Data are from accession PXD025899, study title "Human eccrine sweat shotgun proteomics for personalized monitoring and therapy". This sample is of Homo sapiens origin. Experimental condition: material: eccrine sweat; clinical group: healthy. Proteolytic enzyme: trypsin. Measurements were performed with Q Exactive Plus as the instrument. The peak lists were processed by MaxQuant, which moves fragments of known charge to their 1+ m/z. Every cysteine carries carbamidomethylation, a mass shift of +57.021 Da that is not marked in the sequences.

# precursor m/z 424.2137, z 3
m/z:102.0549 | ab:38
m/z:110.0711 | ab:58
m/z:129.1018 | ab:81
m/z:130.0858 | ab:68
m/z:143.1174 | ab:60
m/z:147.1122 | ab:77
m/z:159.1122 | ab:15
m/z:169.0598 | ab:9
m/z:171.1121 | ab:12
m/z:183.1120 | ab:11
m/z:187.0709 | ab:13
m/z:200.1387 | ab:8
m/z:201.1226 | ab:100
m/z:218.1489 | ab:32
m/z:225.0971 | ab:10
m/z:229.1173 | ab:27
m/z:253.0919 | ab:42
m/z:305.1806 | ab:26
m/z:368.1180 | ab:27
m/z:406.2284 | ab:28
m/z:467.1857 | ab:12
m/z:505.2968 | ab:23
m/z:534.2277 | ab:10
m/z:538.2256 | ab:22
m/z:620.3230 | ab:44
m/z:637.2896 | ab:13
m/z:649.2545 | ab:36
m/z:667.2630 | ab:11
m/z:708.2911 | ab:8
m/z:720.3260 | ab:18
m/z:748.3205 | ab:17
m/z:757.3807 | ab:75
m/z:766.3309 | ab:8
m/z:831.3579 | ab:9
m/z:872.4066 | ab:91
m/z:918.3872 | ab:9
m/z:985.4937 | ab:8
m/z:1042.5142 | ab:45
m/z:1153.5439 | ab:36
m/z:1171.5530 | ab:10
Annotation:
m/z 147.1122: y1
m/z 218.1489: y2
m/z 305.1806: y3
m/z 406.2284: y4
m/z 505.2968: y5
m/z 620.3230: y6
m/z 757.3807: y7
m/z 872.4066: y8
m/z 985.4937: y9
m/z 1042.5142: y10
m/z 1171.5530: y11
m/z 229.1173: b2
m/z 766.3309: b7
m/z 129.1018: y1-H2O
m/z 130.0858: y1-NH3
m/z 200.1387: y2-H2O
m/z 1153.5439: y11-H2O
m/z 748.3205: b7-H2O
m/z 201.1226: a2
m/z 143.1174: GI-CO internal
m/z 169.0598: EG-H2O internal
m/z 171.1121: GI internal
m/z 187.0709: EG internal
m/z 225.0971: DH-CO internal
m/z 253.0919: DH internal
m/z 368.1180: DHD internal
m/z 467.1857: DHDV internal
m/z 102.0549: imm E
m/z 110.0711: imm H
Putative IDs:
#1 VEGIDHDVTSAK (prob. 99%)
Modifications: none; Backbone bonds with an ion: 11 of 11; Protein: Carboxypeptidase E (CPE, P16870); Precursor neutral mass: 1269.619 Da; Cleavage: one end was not made by the enzyme